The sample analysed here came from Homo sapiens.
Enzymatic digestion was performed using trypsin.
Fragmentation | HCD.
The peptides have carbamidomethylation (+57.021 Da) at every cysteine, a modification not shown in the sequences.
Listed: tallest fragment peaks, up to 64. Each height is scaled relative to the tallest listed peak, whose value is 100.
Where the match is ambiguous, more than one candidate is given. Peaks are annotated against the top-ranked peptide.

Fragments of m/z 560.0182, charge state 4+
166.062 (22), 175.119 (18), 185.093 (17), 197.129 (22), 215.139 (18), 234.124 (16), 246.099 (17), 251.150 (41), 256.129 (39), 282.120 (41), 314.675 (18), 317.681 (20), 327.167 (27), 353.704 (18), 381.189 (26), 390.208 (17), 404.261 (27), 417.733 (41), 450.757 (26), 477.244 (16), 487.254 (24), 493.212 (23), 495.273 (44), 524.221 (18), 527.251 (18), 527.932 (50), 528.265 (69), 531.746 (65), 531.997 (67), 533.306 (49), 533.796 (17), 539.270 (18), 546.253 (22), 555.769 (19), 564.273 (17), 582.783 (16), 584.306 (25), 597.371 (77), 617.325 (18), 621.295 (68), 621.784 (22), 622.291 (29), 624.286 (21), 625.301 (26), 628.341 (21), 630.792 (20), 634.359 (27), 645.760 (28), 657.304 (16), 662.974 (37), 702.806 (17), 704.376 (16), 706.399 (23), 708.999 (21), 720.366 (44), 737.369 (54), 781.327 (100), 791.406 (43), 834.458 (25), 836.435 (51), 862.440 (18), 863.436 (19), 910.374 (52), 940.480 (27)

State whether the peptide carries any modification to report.
Nope.

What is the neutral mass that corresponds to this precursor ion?
The m/z less the proton mass (1.00728), all multiplied by 4, is 2236.044 Da.

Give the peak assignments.
m/z 175.119: y1
m/z 390.208: y3
m/z 477.244: y4
m/z 564.273: y5
m/z 621.295: y6
m/z 781.327: y7
m/z 910.374: y8
m/z 524.221: y9(2+)
m/z 645.760: y12(2+)
m/z 662.974: y18(3+)
m/z 531.746: y19(4+)
m/z 251.150: b2
m/z 706.399: b6
m/z 353.704: b6(2+)
m/z 834.458: b7
m/z 417.733: b7(2+)
m/z 531.997: y19(4+) iso1

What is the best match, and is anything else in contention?
LHDRLAQLAGDHECGSSSQR (99%)